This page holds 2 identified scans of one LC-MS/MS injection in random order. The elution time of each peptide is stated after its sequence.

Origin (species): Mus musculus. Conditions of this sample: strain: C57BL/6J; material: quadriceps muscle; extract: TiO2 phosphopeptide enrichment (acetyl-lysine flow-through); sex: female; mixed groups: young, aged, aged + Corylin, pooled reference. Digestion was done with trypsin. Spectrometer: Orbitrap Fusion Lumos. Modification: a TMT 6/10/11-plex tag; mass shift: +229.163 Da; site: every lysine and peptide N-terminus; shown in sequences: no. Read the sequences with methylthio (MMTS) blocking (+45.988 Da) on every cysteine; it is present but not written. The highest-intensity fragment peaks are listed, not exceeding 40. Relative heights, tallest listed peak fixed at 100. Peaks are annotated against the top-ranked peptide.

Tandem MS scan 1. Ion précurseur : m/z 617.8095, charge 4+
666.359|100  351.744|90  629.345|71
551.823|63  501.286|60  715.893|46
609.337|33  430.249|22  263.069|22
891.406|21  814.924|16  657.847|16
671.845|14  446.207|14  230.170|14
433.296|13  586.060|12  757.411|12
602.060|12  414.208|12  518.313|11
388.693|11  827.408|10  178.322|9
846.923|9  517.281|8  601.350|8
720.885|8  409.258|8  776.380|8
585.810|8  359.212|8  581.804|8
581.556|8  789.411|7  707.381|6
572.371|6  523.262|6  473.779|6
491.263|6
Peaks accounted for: 433.296 is y2+ +GK, 351.744 is y4++ +LR, 409.258 is y5++ +D, 473.779 is y6++ +E, 551.823 is y8++ +GV, 609.337 is y9++ +D, 666.359 is y10++ +N, 715.893 is y11++ +V, 789.411 is y12++ +M[Oxidation], 846.923 is y13++ +D, 359.212 is b1+ +E, 430.249 is b2+ +A, 501.286 is b3+ +A, 629.345 is b4+ +Q, 776.380 is b5+ +M[Oxidation], 891.406 is b6+ +D, 572.371 is y3-NH3+, 657.847 is y10-NH3++, 707.381 is y11-NH3++, 757.411 is y12-CH4SO++, 814.924 is y13-CH4SO++, 827.408 is b6-CH4SO+, 601.350 is a4+, 263.069 is int(M[Oxidation]D), 230.170 is intact tag
Proposed sequence: EAAQM[Oxidation]DM[Oxidation]VNDGVEDLRGK
Conf.: 99%
Elution time: 40.3 minutes

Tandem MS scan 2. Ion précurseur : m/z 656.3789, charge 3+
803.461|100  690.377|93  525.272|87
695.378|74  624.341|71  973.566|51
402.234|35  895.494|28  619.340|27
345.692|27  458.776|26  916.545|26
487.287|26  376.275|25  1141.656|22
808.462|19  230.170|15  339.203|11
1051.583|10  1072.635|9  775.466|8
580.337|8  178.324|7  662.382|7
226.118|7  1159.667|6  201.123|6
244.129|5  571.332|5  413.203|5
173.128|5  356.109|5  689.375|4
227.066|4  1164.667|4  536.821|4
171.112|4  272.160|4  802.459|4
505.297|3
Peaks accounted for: 376.275 is y1+ +K, 525.272 is y2+ +C, 624.341 is y3+ +V, 695.378 is y4+ +A, 808.462 is y5+ +L, 895.494 is y6+ +S, 1051.583 is y8+ +GV, 1164.667 is y9+ +L, 505.297 is b3+ +FGA, 619.340 is b4+ +N, 690.377 is b5+ +A, 803.461 is b6+ +I, 916.545 is b7+ +L, 973.566 is b8+ +G, 1072.635 is b9+ +V, 1159.667 is b10+ +S, 487.287 is b3-H2O+, 1141.656 is b10-H2O+, 662.382 is a5+, 775.466 is a6+, 171.112 is int(LG), 173.128 is int(SL-CO), 201.123 is int(SL), 226.118 is int(GVS-H2O), 244.129 is int(GVS), 272.160 is int(SLA), 230.170 is intact tag
Proposed sequence: FGANAILGVSLAVCK
Conf.: 99%
Elution time: 84.4 minutes